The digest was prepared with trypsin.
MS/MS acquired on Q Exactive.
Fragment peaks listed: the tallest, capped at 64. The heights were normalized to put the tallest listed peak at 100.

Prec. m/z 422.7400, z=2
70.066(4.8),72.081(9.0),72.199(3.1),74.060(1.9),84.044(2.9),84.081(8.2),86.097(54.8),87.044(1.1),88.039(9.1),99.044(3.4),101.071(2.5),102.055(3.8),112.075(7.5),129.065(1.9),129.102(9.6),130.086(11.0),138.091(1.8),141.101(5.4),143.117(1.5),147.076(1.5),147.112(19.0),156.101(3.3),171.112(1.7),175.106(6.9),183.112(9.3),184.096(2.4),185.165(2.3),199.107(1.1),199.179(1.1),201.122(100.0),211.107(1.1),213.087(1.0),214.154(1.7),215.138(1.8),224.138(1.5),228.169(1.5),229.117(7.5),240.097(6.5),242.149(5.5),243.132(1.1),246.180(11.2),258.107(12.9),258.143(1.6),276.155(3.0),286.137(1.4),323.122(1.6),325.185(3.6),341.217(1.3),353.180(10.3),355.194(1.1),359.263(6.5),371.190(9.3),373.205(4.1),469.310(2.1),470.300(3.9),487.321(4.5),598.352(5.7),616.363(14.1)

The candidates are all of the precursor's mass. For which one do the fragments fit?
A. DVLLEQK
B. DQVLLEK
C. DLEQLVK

C, that is, DLEQLVK. Count the b and y ions that match: 1 for A, 2 for B and 6 for C.

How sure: very high, 99%
Annotated peaks: 72.081 -> V immonium | 84.044 -> E-18 immonium | 84.081 -> K-17 immonium | 86.097 -> L/I immonium | 88.039 -> a1 | 101.071 -> Q immonium | 102.055 -> E immonium | 129.102 -> y1-18 | 130.086 -> y1-17 | 147.112 -> y1 | 201.122 -> a2 | 211.107 -> b2-18 | 214.154 -> internal QL-28 | 215.138 -> internal LE-28 | 228.169 -> y2-18 | 229.117 -> b2 | 240.097 -> internal EQ-18 | 242.149 -> internal QL | 243.132 -> internal LE | 246.180 -> y2 | 258.107 -> internal EQ | 341.217 -> internal QLV | 353.180 -> internal LEQ-18 | 359.263 -> y3 | 371.190 -> internal LEQ | 469.310 -> y4-18 | 470.300 -> y4-17 | 487.321 -> y4 | 598.352 -> y5-18 | 616.363 -> y5